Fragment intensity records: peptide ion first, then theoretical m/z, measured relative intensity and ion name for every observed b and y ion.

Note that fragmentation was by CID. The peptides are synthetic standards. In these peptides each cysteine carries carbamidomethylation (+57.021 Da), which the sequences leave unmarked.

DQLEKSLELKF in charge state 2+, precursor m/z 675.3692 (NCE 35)
(244.093 20) "b2"
(294.181 20) "y2"
(325.200 1) "y5 2+"
(351.177 1) "b6 2+"
(357.177 10) "b3"
(407.265 31) "y3"
(432.763 1) "y7 2+"
(472.240 1) "b8 2+"
(486.219 12) "b4"
(528.782 2) "b9 2+"
(536.308 8) "y4"
(553.826 15) "y9 2+"
(592.830 13) "b10 2+"
(614.314 4) "b5"
(617.856 50) "y10 2+"
(649.392 7) "y5"
(701.346 8) "b6"
(736.424 17) "y6"
(814.430 15) "b7"
(864.519 25) "y7"
(943.473 68) "b8"
(993.562 22) "y8"
(1056.557 100) "b9"
(1106.646 18) "y9"
(1184.652 5) "b10"

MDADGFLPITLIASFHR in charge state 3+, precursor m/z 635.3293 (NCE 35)
(230.127 1) "y3 2+"
(247.075 12) "b2"
(309.161 1) "y5 2+"
(312.178 2) "y2"
(318.112 8) "b3"
(365.703 1) "y6 2+"
(422.245 1) "y7 2+"
(433.139 8) "b4"
(459.246 3) "y3"
(490.160 3) "b5"
(529.311 4) "y9 2+"
(546.278 22) "y4"
(577.838 29) "y10 2+"
(617.315 40) "y5"
(707.914 25) "y12 2+"
(730.399 9) "y6"
(736.425 48) "y13 2+"
(750.313 3) "b7"
(793.938 54) "y14 2+"
(829.457 100) "y15 2+"
(843.484 3) "y7"
(847.365 2) "b8"
(865.435 2) "b16 2+"
(886.970 49) "y16 2+"
(944.531 16) "y8"
(960.450 1) "b9"
(1057.615 2) "y9"
(1061.497 1) "b10"
(1154.668 6) "y10"
(1174.581 1) "b11"
(1267.752 1) "y11"
(1287.665 1) "b12"
(1358.702 1) "b13"
(1414.821 1) "y12"
(1445.734 1) "b14"
(1586.869 1) "y14"
(1592.803 1) "b15"

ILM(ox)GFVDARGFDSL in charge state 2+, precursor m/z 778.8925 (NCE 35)
(219.134 1) "y2"
(227.175 2) "b2"
(334.161 6) "y3"
(374.211 13) "b3"
(383.198 1) "y7 2+"
(431.232 5) "b4"
(481.229 1) "y4"
(490.246 1) "y9 2+"
(510.271 2) "b9 2+"
(538.251 8) "y5"
(563.780 1) "y10 2+"
(578.301 31) "b5"
(592.291 1) "y11 2+"
(612.316 8) "b11 2+"
(665.808 100) "y12 2+"
(669.829 60) "b12 2+"
(677.369 34) "b6"
(694.352 24) "y6"
(713.345 32) "b13 2+"
(722.350 37) "y13 2+"
(765.389 40) "y7"
(792.396 12) "b7"
(863.433 11) "b8"
(880.416 97) "y8"
(979.484 98) "y9"
(1019.534 33) "b9"
(1076.556 6) "b10"
(1126.553 19) "y10"
(1183.574 80) "y11"
(1223.624 27) "b11"
(1330.610 27) "y12"
(1338.651 9) "b12"
(1425.683 1) "b13"
(1443.694 1) "y13"

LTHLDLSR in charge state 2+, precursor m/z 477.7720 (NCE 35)
(175.119 1) "y1"
(215.139 2) "b2"
(233.145 1) "b4 2+"
(262.151 2) "y2"
(302.177 1) "y5 2+"
(347.200 1) "b6 2+"
(352.198 7) "b3"
(370.706 100) "y6 2+"
(375.235 7) "y3"
(390.716 1) "b7 2+"
(421.230 19) "y7 2+"
(465.282 5) "b4"
(490.262 14) "y4"
(580.309 4) "b5"
(603.346 21) "y5"
(693.393 1) "b6"
(740.405 10) "y6"
(780.425 1) "b7"
(841.453 1) "y7"

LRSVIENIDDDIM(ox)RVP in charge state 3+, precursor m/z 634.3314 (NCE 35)
(215.139 1) "y2"
(259.641 1) "y4 2+"
(270.192 1) "b2"
(285.192 1) "b5 2+"
(316.183 1) "y5 2+"
(349.713 1) "b6 2+"
(357.224 1) "b3"
(371.240 1) "y3"
(373.697 1) "y6 2+"
(406.735 1) "b7 2+"
(431.210 1) "y7 2+"
(456.293 1) "b4"
(463.277 5) "b8 2+"
(488.724 1) "y8 2+"
(518.276 2) "y4"
(520.790 2) "b9 2+"
(545.266 1) "y9 2+"
(569.377 1) "b5"
(578.304 1) "b10 2+"
(602.287 1) "y10 2+"
(692.359 2) "b12 2+"
(698.420 1) "b6"
(746.387 1) "y6"
(765.877 2) "b13 2+"
(772.885 1) "y13 2+"
(812.462 1) "b7"
(816.401 1) "y14 2+"
(843.928 11) "b14 2+"
(861.413 1) "y7"
(893.462 100) "b15 2+"
(894.451 36) "y15 2+"
(925.547 1) "b8"
(976.440 1) "y8"
(1040.573 1) "b9"
(1089.525 1) "y9"
(1155.600 1) "b10"
(1203.567 1) "y10"
(1270.627 1) "b11"
(1383.711 1) "b12"